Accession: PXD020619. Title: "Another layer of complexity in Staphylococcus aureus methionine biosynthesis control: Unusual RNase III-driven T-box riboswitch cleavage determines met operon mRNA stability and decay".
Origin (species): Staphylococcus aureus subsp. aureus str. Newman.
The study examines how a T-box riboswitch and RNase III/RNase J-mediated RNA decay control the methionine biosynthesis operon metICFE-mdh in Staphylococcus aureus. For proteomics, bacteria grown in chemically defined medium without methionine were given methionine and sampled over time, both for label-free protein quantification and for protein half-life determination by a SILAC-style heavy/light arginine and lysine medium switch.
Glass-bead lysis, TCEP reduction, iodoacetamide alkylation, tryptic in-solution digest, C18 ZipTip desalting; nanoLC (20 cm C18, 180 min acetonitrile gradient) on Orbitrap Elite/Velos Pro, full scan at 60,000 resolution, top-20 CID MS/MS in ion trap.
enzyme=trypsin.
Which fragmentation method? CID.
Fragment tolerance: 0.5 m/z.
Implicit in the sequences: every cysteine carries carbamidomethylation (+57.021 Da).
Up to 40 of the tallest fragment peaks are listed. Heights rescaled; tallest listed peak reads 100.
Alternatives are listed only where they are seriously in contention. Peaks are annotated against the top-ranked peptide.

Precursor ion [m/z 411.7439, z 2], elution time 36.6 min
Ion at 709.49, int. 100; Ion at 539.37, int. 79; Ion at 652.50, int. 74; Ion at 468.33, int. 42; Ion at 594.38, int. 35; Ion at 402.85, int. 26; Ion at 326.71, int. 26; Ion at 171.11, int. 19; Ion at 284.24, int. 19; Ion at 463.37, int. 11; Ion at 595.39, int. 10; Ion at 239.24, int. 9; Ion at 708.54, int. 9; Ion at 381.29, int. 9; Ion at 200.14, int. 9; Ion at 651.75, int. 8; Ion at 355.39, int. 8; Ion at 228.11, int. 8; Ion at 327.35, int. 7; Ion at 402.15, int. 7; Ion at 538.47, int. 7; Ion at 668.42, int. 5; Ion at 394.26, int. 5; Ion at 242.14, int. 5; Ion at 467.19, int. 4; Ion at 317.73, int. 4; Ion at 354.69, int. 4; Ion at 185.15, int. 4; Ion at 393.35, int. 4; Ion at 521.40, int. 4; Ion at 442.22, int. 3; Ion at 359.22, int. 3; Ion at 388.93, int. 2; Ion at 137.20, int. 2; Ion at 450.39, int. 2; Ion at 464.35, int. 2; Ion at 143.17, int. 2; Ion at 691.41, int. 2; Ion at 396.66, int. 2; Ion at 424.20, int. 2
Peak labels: 381.29 y3 +PEK[+8.0142], 468.33 y4 +S, 539.37 y5 +A, 652.50 y6 +L, 326.71 y6^2, 709.49 y7 +G, 171.11 b2 +IG, 442.22 b5 +LAS, 668.42 b7 +PE, 137.20 y1-18, 317.73 y6-18^2, 691.41 y7-18, 143.17 a2, 284.24 y2 or b3, 355.39 b4 or y7^2, 402.85 precursor-18^2
Putative peptide: IGLASPEK[+8.0142] [very strong, 99%]
Modifications: a heavy SILAC label on K8 | Molecular formula: C30[13C]6H63N7[15N]2O12 | Calculated mass: 821.4738 Da | Precursor mass error: -0.7 ppm | Bonds covered: 6 of 7 | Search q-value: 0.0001